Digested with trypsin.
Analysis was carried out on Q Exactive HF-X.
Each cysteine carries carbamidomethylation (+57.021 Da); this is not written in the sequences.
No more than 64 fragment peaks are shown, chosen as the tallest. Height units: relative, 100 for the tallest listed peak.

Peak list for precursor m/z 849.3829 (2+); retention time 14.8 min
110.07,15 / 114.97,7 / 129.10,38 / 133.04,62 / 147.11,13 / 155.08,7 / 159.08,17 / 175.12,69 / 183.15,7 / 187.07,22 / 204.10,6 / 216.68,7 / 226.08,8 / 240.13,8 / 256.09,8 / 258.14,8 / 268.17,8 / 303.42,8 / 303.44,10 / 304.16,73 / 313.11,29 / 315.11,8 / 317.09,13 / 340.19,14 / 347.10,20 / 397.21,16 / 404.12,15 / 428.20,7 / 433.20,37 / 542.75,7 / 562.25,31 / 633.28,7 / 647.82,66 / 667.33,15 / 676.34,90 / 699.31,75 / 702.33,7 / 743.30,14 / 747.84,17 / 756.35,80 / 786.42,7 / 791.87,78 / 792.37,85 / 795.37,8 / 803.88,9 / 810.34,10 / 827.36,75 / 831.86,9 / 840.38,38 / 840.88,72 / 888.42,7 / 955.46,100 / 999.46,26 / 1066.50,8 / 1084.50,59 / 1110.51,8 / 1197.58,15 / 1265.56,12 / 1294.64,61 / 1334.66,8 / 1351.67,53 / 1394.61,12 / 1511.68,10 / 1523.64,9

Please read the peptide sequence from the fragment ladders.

The 2+ precursor at m/z 849.3829 corresponds to a neutral mass of 1696.751 Da.

y ladder, starting at 19.018 for water plus a proton, read from the C-terminus:
y1 175.12: +156.10 = R
y2 304.16: +129.04 = E
y3 433.20: +129.04 = E
y4 562.25: +129.05 = E
y5 699.31: +137.06 = H
y6 827.36: +128.05 = Q
y7 955.46: +128.10 = K
y8 1084.50: +129.04 = E
y9 1197.58: +113.08 = L/I
y10 1294.64: +97.06 = P
y11 1351.67: +57.03 = G
Whole peptide (MH+) minus the last y ion: 346.09 = an unassigned stretch

Start at 1.007 (a proton) and follow the b series from the N-terminus:
b ion 187.07: +186.06 = maybe W, or A + D, or E + G; order not shown
b ion 347.10: +160.03 = C(+57.02)
b ion 404.12: +57.02 = G
b ion 743.30: +339.18 = an unassigned stretch
b ion 999.46: +256.16 = maybe K + Q; order not shown
b ion 1265.56: +266.10 = maybe E + H; order not shown
b ion 1394.61: +129.05 = E
b ion 1523.64: +129.03 = E
Last b ion to whole peptide (MH+, less water): 156.11 = R

The steps fix [186.06 Da]CGPLEKQHEEER, where a mass stands for residues that they leave open. I and L are not distinguished.

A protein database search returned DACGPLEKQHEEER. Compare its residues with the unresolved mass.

186.06 Da is DA, whose residues add up to 186.064.
Calculated mass 1696.747 Da; observed 1696.751 Da.

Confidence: 0.99
What each peak is:
175.12	y1
304.16	y2
433.20	y3
562.25	y4
699.31	y5
827.36	y6
955.46	y7
1084.50	y8
542.75	y8^2
1197.58	y9
1294.64	y10
647.82	y10^2
1351.67	y11
676.34	y11^2
1511.68	y12
756.35	y12^2
791.87	y13^2
187.07	b2
347.10	b3
404.12	b4
743.30	b7
999.46	b9
1265.56	b11
633.28	b11^2
1394.61	b12
1523.64	b13
810.34	y6-NH3
1066.50	y8-H2O
667.33	y11-H2O^2
747.84	y12-NH3^2
159.08	a2
840.38	p-H2O^2
840.88	p-NH3^2
155.08	internal-GP
240.13	internal-EK-H2O
258.14	internal-EK
268.17	internal-GPL
315.11	internal-CGP
340.19	internal-PLE
397.21	internal-GPLE
428.20	internal-CGPL
110.07	imm. H
133.04	imm. C(cam)
792.37	y13^2 M+1